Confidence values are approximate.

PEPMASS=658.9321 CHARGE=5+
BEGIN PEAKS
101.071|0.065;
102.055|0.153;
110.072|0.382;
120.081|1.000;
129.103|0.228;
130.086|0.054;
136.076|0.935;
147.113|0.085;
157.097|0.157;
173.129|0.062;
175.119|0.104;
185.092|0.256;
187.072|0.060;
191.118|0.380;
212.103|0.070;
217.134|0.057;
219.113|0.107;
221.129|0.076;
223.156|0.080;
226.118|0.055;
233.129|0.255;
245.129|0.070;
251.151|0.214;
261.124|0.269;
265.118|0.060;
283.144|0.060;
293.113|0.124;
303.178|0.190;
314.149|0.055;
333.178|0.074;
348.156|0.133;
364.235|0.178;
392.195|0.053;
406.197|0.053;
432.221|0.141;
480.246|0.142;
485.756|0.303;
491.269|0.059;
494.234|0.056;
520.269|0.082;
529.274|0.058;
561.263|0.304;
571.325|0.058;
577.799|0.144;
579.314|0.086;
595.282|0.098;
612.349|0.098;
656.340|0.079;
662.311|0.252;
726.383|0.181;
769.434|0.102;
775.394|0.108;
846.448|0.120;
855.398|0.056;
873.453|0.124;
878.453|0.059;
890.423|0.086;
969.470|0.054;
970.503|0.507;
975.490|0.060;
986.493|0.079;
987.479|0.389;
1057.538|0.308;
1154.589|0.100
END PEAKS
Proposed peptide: ADNKFNKEQQNAFYEILHLPN(+0.98)LTEEQR
Certainty: good, 90%
Modifications: deamidation on N21; Calculated monoisotopic mass: 3289.6004 Da; Mass error: +7.2 ppm; Share of listed intensity explained: 44%; Cleavages seen: 10 of 26; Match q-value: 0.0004; From protein: Immunoglobulin G-binding protein A (spa, P38507); Protein positions: 270-296; Observed mass: 3289.624 Da; Residues whose order the peaks leave open: A1-D2, N3-F13, Y14-L19
Fragment matches:
- imm Q, 101.071
- imm E, 102.055
- imm H, 110.072
- imm F, 120.081
- imm Y, 136.076
- y1, 175.119
- b2, 187.072
- y2, 303.178
- int QNA, 314.149
- int ILH, 364.235
- int YEI, 406.197
- y3, 432.221
- y4, 561.263
- y5, 662.311
- y6, 775.394
- y14++, 878.453
- y7, 890.423
- y8-H2O, 969.470
- y8, 987.479

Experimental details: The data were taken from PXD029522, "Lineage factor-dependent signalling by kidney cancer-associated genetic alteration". In terms of species, the sample is from Homo sapiens. Conditions of this sample: material: cells; health: clear cell renal cell carcinoma; treatment: anti-HIF2A pull-down. Digestion was done with trypsin. Instrument: Q Exactive, HCD.